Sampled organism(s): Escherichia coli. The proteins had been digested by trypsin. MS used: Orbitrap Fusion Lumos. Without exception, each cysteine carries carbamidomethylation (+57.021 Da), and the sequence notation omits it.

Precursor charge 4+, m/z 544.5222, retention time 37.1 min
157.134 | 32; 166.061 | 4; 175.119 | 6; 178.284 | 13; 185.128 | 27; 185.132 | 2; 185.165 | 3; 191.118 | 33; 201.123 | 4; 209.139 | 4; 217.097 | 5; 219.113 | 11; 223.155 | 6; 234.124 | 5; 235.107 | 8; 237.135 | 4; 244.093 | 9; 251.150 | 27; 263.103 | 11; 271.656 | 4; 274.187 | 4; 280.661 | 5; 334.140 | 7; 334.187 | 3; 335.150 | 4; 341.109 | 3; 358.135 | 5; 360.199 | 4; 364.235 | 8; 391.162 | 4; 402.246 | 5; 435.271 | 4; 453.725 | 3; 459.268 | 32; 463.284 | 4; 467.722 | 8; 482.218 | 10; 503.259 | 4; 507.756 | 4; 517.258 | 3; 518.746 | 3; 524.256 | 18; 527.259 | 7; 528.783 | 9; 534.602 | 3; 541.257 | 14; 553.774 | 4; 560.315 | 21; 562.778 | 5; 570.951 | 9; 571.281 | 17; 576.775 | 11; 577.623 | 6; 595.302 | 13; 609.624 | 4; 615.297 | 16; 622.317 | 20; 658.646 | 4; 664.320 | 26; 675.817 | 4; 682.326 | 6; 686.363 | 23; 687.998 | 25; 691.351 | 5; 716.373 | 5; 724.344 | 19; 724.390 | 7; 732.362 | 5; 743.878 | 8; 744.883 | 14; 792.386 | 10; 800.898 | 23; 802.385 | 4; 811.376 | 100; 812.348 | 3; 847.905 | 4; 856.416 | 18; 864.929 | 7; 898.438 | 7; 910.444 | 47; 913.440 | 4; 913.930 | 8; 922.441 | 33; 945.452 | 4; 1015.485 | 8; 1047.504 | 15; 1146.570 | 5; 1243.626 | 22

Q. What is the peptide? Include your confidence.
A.
1. IAFDQNDKPVHVSELFCR (confidence 0.99)

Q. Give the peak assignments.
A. 157.134 is a2+, 175.119 is y1+, 185.128 is b2+, 191.118 is int(AF-CO), 209.139 is int(VH-CO), 219.113 is int(AF), 235.107 is int(FD-CO), 237.135 is int(VH), 244.093 is int(DQ), 263.103 is int(FD), 334.140 is int(AFD), 334.187 is int(PVH), 335.150 is y2+, 358.135 is int(DQN), 391.162 is int(FDQ), 482.218 is y3+, 524.256 is y8++, 595.302 is y4+, 615.297 is y15+++, 622.317 is y10++, 664.320 is y16+++, 686.363 is y11++, 687.998 is y17+++, 724.344 is y5+, 743.878 is y12++, 792.386 is y13-NH3++, 800.898 is y13++, 811.376 is y6+, 856.416 is y14-NH3++, 864.929 is y14++, 910.444 is y7+, 913.440 is y15-H2O++, 913.930 is y15-NH3++, 922.441 is y15++, 1047.504 is y8+, 1146.570 is y9+, 1243.626 is y10+